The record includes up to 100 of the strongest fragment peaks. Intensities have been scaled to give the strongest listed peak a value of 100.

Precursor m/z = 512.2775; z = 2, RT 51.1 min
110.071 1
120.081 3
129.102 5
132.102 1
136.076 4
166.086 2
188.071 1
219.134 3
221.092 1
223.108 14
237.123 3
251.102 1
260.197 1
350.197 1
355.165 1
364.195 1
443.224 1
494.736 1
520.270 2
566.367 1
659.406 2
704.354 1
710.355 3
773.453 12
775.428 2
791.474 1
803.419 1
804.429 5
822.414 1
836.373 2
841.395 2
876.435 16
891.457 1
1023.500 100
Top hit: SYNSQIAKI (99%)
Formula: C45H74N12O15 | Calculated mass: 1022.5397 Da | Precursor error: +0.8 ppm | Share of listed intensity explained: 18% | Backbone bonds with an ion: 4 of 8 | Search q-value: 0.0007 | Measured neutral mass: 1022.540 Da | Order not fixed by the main ion series: S1-Y2, S4-A7
What each peak is: 132.102 y1+ | 136.076 imm. Y | 223.108 a2+ | 251.102 b2+ | 260.197 y2+ | 659.406 y6+ | 773.453 y7+

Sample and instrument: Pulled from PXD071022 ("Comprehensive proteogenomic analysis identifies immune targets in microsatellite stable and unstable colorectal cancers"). Sample species: Homo sapiens. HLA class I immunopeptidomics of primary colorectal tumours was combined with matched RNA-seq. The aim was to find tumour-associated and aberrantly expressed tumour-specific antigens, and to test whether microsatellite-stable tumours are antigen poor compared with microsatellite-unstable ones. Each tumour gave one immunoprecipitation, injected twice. Sample conditions: material: primary tumor tissue (colon); clinical group: colorectal adenocarcinoma; extract: HLA class I peptides (W6/32 immunoprecipitation). Data were acquired on peptides that had not been treated with a protease. Instrument of acquisition: Orbitrap Ascend.